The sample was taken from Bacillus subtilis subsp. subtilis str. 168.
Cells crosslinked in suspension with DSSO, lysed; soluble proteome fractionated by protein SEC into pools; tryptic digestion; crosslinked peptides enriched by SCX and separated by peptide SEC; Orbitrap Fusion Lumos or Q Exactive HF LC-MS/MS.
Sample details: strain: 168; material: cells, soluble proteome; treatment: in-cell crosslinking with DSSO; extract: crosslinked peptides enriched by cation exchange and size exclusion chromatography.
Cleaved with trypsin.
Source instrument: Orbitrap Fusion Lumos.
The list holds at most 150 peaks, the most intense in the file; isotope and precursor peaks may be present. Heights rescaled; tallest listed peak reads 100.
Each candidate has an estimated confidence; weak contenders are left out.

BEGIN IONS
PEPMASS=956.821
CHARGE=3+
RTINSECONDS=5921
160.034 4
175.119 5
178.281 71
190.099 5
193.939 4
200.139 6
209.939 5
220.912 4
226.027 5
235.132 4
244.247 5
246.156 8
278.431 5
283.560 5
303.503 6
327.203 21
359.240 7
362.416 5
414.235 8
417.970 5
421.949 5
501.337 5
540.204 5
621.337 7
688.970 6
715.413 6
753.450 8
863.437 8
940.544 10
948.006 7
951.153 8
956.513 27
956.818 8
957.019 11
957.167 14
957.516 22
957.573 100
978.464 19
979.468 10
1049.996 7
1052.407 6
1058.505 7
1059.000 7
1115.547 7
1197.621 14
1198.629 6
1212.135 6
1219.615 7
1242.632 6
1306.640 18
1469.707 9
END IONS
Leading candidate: INVAELLGSEIM[Oxidation]IYSQIDNQDFIAR (0.90)
PTMs: oxidation on M12; Share of listed intensity explained: 29%; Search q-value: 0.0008; Source protein: Oligosaccharides import ATP-binding protein MsmX (msmX, P94360); Location: 307-331; Observed mass: 2867.441 Da; Order not shown by the fragments: I1-V3, A4-L7, G8-I13, Q16-I17, N19-Q20, D21-F22
Explained peaks:
mz,ion
175.119,y1
246.156,y2
359.240,y3
621.337,y5
863.437,y7
978.464,y8
1219.615,y10
1306.640,y11
1469.707,y12
1058.505,y18^2+
327.203,b3
753.450,b7
1049.996,y18-NH3^2+
200.139,a2
951.153,precursor-NH3^3+
956.818,precursor^3+
979.468,y8 isotope
1059.000,y18^2+ isotope